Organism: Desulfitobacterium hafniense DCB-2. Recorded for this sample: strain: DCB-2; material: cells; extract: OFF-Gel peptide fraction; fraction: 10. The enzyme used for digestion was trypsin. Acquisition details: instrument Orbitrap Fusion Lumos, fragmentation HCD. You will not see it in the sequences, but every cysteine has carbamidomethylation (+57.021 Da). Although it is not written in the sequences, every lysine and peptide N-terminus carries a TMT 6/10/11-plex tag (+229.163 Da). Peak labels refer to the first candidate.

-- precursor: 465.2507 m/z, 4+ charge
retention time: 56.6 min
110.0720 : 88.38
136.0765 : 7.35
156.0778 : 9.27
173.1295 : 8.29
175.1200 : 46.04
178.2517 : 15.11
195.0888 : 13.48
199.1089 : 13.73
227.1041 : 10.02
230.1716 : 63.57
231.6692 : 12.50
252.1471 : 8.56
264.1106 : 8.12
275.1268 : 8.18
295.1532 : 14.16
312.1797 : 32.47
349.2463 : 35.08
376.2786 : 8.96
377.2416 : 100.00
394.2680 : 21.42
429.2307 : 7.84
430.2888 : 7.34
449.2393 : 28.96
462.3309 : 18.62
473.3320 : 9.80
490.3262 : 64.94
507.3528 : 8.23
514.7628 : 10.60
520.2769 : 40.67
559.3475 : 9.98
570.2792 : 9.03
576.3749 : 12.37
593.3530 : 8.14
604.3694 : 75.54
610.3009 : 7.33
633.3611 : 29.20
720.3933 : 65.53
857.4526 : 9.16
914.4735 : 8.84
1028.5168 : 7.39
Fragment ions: y1 (175.1200) | y2 (312.1797) | y3 (449.2393) | y4 (520.2769) | y5 (633.3611) | y6 (720.3933) | y7 (857.4526) | y7(2+) (429.2307) | y8 (914.4735) | y9 (1028.5168) | y9(2+) (514.7628) | b1 (377.2416) | b2 (490.3262) | b3 (604.3694) | y2-NH3 (295.1532) | y10-H2O(2+) (570.2792) | a1 (349.2463) | a2 (462.3309) | a3 (576.3749) | GH internal (195.0888) | PE-CO internal (199.1089) | PE internal (227.1041) | HH internal (275.1268) | immonium H (110.0720) | cleaved tag (230.1716)
Candidate: FINPENGHSLAHHR
Confidence in the match: 0.99
Runners-up: nothing close
Formula: C79[13C]4H125N26[15N]O22; Theoretical neutral mass: 1856.9597 Da; Precursor mass error: +7.5 ppm; Bond coverage: 12 of 13; Species: Desulfitobacterium hafniense; Residues the ladder does not order: P4-E5